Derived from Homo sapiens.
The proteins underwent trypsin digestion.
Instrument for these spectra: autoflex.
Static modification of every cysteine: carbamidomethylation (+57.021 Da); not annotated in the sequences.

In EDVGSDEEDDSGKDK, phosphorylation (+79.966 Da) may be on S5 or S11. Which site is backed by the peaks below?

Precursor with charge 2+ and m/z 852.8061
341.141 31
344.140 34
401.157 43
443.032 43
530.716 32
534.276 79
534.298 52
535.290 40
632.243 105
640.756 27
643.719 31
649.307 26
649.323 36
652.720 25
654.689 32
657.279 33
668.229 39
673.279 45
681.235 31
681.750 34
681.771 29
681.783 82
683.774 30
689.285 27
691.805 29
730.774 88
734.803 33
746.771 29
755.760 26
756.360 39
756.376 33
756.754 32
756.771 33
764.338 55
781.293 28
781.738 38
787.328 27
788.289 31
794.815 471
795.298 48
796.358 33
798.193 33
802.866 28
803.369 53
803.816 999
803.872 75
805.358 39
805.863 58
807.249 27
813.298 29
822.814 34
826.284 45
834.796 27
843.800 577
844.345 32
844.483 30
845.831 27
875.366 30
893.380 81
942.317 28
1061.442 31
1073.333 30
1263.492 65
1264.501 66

The answer is S5, corresponding to EDVGS(ph)DEEDDSGKDK. Putting the modification on S5 matches y5 at 534.298, y7 at 764.338 and y8 at 893.380; putting it on S11 does not.

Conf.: high
Annotated peaks: 344.140 -> b3; 401.157 -> b4; 534.298 -> y5; 632.243 -> y12-H3PO4^2; 643.719 -> y11-H2O^2; 649.323 -> y6; 652.720 -> y11^2; 681.235 -> y12^2; 681.783 -> y13-H3PO4^2; 730.774 -> y13^2; 764.338 -> y7; 788.289 -> y14^2; 803.816 -> parent-H3PO4^2; 843.800 -> parent-H2O^2; 875.366 -> y8-H2O; 893.380 -> y8; 1073.333 -> b10-H3PO4; 1263.492 -> y12-H3PO4; 1264.501 -> y12-H3PO4 13C